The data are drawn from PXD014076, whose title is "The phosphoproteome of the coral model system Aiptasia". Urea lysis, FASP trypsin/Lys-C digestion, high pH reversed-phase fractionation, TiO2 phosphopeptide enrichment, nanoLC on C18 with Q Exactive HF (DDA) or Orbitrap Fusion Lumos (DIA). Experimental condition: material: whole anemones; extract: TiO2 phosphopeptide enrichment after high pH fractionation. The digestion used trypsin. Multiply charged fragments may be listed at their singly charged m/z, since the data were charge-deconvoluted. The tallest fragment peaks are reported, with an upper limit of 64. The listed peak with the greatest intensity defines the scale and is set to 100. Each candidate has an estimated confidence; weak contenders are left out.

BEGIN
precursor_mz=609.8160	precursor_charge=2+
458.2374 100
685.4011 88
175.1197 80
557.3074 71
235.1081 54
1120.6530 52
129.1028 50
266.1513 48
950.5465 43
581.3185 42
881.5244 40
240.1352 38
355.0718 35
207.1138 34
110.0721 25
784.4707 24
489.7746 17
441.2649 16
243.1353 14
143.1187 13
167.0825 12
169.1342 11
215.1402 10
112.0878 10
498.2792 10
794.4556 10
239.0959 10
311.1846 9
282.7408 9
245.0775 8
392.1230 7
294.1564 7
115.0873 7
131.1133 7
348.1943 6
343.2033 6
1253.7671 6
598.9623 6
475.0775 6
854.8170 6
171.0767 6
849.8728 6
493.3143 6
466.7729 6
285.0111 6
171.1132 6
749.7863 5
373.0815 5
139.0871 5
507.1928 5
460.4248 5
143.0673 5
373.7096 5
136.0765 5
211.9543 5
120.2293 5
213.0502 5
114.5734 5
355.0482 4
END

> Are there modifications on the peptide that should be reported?
Yes. To report: phosphorylation on S3.

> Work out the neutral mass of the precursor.
Applying (m/z − 1.00728) × 2 yields 1217.617 Da.

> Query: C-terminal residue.
The residue is arginine (R).

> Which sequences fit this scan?
* AVS(+79.97)PVKVPADR: confident

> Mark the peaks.
m/z 458.2374: y(4)
m/z 685.4011: y(6)
m/z 175.1197: y(1)
m/z 557.3074: y(5)
m/z 950.5465: y(9)-H3PO4
m/z 881.5244: y(8)
m/z 240.1352: b(3)-H3PO4
m/z 784.4707: y(7)
m/z 441.2649: y(8)^2
m/z 143.1187: a(2)
m/z 112.0878: imm. R-NH3
m/z 343.2033: y(6)^2
m/z 171.1132: b(2)

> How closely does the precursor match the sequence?
By calculation the m/z is 609.8157, which means an error of +0.4 ppm.

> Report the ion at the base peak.
m/z 458.2374 is y(4): the last 4 residues (PADR), charge 1+.

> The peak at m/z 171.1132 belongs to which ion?
That's b(2) at m/z 171.1132, in other words the first 2 residues (AV), charge 1+.